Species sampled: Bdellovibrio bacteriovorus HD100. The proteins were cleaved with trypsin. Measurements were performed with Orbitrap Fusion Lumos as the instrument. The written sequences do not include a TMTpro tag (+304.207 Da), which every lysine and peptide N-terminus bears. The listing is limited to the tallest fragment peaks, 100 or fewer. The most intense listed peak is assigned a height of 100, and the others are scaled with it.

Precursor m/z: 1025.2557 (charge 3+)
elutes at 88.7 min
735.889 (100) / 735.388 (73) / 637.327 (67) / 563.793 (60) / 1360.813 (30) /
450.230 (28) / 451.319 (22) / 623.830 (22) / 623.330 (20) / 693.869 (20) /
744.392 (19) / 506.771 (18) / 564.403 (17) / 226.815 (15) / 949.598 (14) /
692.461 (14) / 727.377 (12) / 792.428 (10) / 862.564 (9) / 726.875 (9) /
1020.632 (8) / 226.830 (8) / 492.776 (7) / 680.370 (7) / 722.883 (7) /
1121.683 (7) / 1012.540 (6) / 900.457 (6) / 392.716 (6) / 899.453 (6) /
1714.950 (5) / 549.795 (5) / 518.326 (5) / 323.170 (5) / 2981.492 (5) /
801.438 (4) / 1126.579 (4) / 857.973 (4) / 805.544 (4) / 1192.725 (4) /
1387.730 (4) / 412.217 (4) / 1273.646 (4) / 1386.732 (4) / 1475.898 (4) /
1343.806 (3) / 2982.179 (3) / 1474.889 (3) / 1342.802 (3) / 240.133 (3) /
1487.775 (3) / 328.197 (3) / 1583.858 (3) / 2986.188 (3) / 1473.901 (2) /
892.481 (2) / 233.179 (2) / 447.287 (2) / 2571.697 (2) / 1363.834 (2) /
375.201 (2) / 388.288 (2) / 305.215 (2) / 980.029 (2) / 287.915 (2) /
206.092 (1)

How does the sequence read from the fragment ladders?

Converting the precursor at m/z 1025.2557 (3+) to neutral mass gives 3072.745 Da.

We read the y series from the C-terminus, starting from water plus a proton (19.018):
y1 451.319: +432.301 = K(+304.21)
y2 564.403: +113.084 = L/I
y3 692.461: +128.058 = Q
y4 805.544: +113.083 = L/I
y5 862.564: +57.020 = G
y6 949.598: +87.034 = S
y7 1020.632: +71.034 = A
y8 1121.683: +101.051 = T
y9 1192.725: +71.042 = A
y11 1360.813: +168.088 = a gap, perhaps A + P
y12 1473.901: +113.088 = L/I
The gap from the last y ion to the whole peptide (MH+) is 1599.85, which corresponds to unidentified residues

The b ladder begins at 1.007 (a proton) and is read from the N-terminus:
b2 447.287: +446.280 = a mass that would fit A + A, after taking off the terminal +304.21
b3 518.326: +71.039 = A
b(n) 899.453: +381.127 = unidentified residues
b(n) 1012.540: +113.087 = L/I
b(n) 1126.579: +114.039 = N
b(n) 1273.646: +147.067 = F
b(n) 1386.732: +113.086 = L/I
b(n) 1487.775: +101.043 = T

Joining the ladders at b 1487.775 and y 1473.901: 113.08 = L/I

These steps get as far as <gap 446.280>A<gap 381.127>LNFLTLL<gap 168.088>ATASGLQLK, leaving the gaps open. Read L as L or I.

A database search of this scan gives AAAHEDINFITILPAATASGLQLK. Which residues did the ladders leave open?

(+304.21)-AA accounts for the 446.280 gap (calc. 446.281).
HED accounts for the 381.127 gap (calc. 381.128).
PA accounts for the 168.088 gap (calc. 168.090).
Calculated mass 3072.747 Da; observed 3072.745 Da.

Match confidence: confident, 99%
Ion assignments: 451.319 y1 | 564.403 y2 | 692.461 y3 | 805.544 y4 | 862.564 y5 | 949.598 y6 | 1020.632 y7 | 1121.683 y8 | 1192.725 y9 | 1360.813 y11 | 1473.901 y12 | 447.287 b2 | 518.326 b3 | 328.197 b4²⁺ | 392.716 b5²⁺ | 899.453 b6 | 450.230 b6²⁺ | 1012.540 b7 | 506.771 b7²⁺ | 1126.579 b8 | 563.793 b8²⁺ | 1273.646 b9 | 637.327 b9²⁺ | 1386.732 b10 | 693.869 b10²⁺ | 1487.775 b11 | 744.392 b11²⁺ | 1342.802 y11-H2O | 735.388 b11-H2O²⁺ | 792.428 b12-NH3²⁺ | 240.133 internal PAA | 375.201 internal INF | 412.217 internal PAATA | 305.215 cleaved tag | 735.889 b11-H2O²⁺ isotope | 900.457 b6 isotope | 1343.806 y11-H2O isotope | 1387.730 b10 isotope